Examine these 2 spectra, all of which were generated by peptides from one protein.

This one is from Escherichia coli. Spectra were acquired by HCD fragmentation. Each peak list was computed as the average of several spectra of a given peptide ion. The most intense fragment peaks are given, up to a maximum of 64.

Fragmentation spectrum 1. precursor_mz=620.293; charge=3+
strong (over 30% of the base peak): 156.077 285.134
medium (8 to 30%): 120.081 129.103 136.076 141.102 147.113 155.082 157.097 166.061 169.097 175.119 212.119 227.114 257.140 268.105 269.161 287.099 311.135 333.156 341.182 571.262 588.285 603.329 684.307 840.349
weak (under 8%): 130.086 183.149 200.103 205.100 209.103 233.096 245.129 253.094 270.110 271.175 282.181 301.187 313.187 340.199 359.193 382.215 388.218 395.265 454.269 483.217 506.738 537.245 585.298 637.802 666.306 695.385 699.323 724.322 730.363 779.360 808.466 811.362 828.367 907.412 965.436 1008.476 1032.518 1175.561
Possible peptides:
1. FHN(deam)GNLPLHENGMQIH, good
2. FHNGN(deam)LPLHENGMQIH, speculative
Too few site-determining ions to place the modification firmly.
Peak annotations under the best match: 156.08 = y1, 269.16 = y2, 699.32 = y6, 828.37 = y7, 965.44 = y8, 483.22 = y8^2, 1175.56 = y10, 588.29 = y10^2, 730.36 = y13^2, 571.26 = y15^3, 285.13 = b2, 684.31 = b6, 637.80 = b11^2, 666.31 = b12^2, 779.36 = y14-17^2, 257.14 = a2, 287.10 = N(deam)GN internal, 382.22 = GNLP internal, 120.08 = immonium F

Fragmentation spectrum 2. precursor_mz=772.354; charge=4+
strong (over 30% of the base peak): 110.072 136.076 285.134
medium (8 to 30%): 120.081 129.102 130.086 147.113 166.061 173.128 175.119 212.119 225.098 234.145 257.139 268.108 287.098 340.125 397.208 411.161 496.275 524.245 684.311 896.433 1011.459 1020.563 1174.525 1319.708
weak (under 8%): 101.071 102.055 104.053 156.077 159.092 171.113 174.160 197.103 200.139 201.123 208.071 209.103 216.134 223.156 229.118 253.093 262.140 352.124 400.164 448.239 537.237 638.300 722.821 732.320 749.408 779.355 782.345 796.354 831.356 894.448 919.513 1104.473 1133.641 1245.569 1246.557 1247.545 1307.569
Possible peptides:
1. FHN(deam)GNLPLHEN(deam)GMQIHAYN(deam)GDEVVYSK, good
Peak annotations: 147.11 = y1, 234.15 = y2, 397.21 = y3, 496.28 = y4, 896.43 = y8, 1011.46 = y9, 1174.53 = y10, 1245.57 = y11, 285.13 = b2, 400.16 = b3, 684.31 = b6, 894.45 = b8, 638.30 = b11^2, 732.32 = b13^2, 796.35 = b14^2, 831.36 = b22^3, 129.10 = y1-18, 130.09 = y1-17, 216.13 = y2-18, 257.14 = a2, 201.12 = EV-28 internal, 209.10 = HA internal, 225.10 = HN(deam)-28 internal, 229.12 = EV internal, 253.09 = HN(deam) internal, 287.10 = N(deam)GN internal, 101.07 = immonium Q, 102.06 = immonium E, 104.05 = immonium M, 110.07 = immonium H, 120.08 = immonium F, 136.08 = immonium Y, 1246.56 = y11+i, 1247.55 = y11+2i

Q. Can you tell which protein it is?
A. L-serine dehydratase 1 (sdaA, P16095).

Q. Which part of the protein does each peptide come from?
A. FHNGNLPLHENGMQIH (115-130), FHNGNLPLHENGMQIHAYNGDEVVYSK (115-141).

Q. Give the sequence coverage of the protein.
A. A total of 27 of 454 residues (6%).